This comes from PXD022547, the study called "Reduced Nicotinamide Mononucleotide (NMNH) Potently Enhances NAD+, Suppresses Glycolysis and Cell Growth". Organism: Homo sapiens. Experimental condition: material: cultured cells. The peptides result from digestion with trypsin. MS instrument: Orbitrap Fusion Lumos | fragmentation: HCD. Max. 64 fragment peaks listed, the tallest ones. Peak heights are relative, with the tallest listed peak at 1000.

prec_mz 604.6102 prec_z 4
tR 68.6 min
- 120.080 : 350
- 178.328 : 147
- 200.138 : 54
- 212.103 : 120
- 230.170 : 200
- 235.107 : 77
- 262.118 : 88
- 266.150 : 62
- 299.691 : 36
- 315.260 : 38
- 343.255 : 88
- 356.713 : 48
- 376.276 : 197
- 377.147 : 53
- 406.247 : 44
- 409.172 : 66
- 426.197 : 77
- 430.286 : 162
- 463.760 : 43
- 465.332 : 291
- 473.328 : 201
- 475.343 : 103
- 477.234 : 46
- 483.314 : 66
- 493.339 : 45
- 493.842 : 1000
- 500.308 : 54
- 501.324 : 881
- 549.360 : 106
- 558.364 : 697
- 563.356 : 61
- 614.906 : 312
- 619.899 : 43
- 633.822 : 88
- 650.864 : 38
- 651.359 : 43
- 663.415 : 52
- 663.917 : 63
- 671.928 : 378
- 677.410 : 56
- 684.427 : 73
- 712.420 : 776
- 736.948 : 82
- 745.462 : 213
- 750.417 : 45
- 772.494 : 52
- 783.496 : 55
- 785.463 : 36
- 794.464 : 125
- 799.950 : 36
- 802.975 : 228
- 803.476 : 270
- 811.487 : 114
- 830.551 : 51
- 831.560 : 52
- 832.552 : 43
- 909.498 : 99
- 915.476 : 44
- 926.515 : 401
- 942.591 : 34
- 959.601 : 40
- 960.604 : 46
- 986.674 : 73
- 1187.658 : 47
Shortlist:
1. (tmt)-ISAPNVDFNLEGPK(tmt)VK(tmt) (99%)
Mods: a TMT 6/10/11-plex tag on the N-terminus, a TMT 6/10/11-plex tag on K14 and a TMT 6/10/11-plex tag on K16; Formula: C102[13C]12H186N23[15N]3O30; Calculated monoisotopic mass: 2414.4142 Da; Precursor error: -1.0 ppm; Matched intensity: 83%; Cleavages seen: 13 of 15; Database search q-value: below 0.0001; Protein match: Neuroblast differentiation-associated protein AHNAK (AHNAK, Q09666); Protein's organism: Homo sapiens; Observed mass: 2414.412 Da
Peak assignments: 120.080 is immonium F | 212.103 is int. PN | 230.170 is whole tag | 262.118 is int. FN | 315.260 is a1 | 343.255 is b1 | 376.276 is y1 | 377.147 is int. DFN | 426.197 is int. PNVD | 430.286 is b2 | 465.332 is y4^2 | 473.328 is a3 | 475.343 is y2 | 483.314 is b3-H2O | 493.842 is y5^2 | 501.324 is b3 | 549.360 is y6-H2O^2 | 558.364 is y6^2 | 614.906 is y7^2 | 663.415 is y8-NH3^2 | 663.917 is y8-NH3^2 isotope | 671.928 is y8^2 | 684.427 is a5 | 712.420 is b5 | 736.948 is y9-NH3^2 | 745.462 is y9^2 | 783.496 is a6 | 794.464 is b6-NH3 | 802.975 is y10^2 | 803.476 is y10^2 isotope | 811.487 is b6 | 926.515 is b7 | 986.674 is y5